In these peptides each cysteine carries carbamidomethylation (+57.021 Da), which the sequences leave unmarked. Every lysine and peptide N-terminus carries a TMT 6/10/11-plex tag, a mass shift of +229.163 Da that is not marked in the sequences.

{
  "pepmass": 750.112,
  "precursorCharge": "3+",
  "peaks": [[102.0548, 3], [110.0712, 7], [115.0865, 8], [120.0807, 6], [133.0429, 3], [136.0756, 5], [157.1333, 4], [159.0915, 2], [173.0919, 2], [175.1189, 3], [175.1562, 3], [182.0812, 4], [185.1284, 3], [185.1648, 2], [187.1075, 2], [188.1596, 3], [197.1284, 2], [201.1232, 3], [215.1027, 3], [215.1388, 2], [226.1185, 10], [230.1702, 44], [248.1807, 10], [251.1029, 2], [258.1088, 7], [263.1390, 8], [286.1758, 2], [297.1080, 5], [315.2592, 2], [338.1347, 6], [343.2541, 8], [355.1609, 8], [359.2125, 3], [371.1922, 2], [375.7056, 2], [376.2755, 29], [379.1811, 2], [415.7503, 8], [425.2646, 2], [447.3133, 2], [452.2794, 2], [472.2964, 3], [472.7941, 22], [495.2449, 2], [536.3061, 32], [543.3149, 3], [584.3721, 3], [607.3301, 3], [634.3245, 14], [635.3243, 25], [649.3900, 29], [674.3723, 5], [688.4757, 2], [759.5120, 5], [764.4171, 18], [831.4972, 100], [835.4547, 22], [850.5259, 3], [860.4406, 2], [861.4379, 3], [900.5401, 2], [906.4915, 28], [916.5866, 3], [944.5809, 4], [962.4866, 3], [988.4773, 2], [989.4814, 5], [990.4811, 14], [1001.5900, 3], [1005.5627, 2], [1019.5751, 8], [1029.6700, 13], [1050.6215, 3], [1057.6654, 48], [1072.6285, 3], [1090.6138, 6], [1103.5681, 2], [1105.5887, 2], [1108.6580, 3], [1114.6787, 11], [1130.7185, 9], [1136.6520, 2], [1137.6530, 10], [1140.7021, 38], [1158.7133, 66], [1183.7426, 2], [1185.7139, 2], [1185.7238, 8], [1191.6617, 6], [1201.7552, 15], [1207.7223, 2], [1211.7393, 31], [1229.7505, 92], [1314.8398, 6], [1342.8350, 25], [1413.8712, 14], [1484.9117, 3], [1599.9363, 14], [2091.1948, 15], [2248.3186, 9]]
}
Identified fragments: 102.0548 is immonium E, 133.0429 is immonium C(cam), 157.1333 is AI-28 internal, 173.0919 is TA internal, 185.1284 is AI internal, 197.1284 is LT-18 internal, 215.1388 is LT internal, 230.1702 is cleaved tag, 258.1088 is AAD internal, 286.1758 is LTA internal, 359.2125 is b1, 371.1922 is IAAD internal, 376.2755 is y1, 472.7941 is b4^2, 536.3061 is y2, 649.3900 is y3, 688.4757 is a2, 764.4171 is y4, 831.4972 is b3, 835.4547 is y5, 906.4915 is y6, 916.5866 is a4, 944.5809 is b4, 1019.5751 is y7, 1029.6700 is a5, 1057.6654 is b5, 1090.6138 is y8, 1130.7185 is a6, 1140.7021 is b6-18, 1158.7133 is b6, 1191.6617 is y9, 1201.7552 is a7, 1211.7393 is b7-18, 1229.7505 is b7, 1314.8398 is a8, 1342.8350 is b8, 1413.8712 is b9, 1484.9117 is b10, 1599.9363 is b11, 2248.3186 is p
Best candidate: EKDILTAIAADLCK (confidence 0.99)
Mods: only the fixed ones; Bonds covered: 12 of 13; From protein: Aldehyde dehydrogenase family 3 member A2 (ALDH3A2, P51648); Species: Homo sapiens; Order not shown by the fragments: K2-D3

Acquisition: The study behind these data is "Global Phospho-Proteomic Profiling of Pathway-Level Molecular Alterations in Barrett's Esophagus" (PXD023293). The sample derives from Homo sapiens. The sample: material: esophageal biopsy; multiplexed: Barrett's esophagus, paired adjacent normal and non-Barrett's control biopsies. The peptides come from proteins digested with trypsin. Instrument: Q Exactive HF-X. Fragment m/z values are singly charged equivalents where a charge could be assigned, and as recorded otherwise.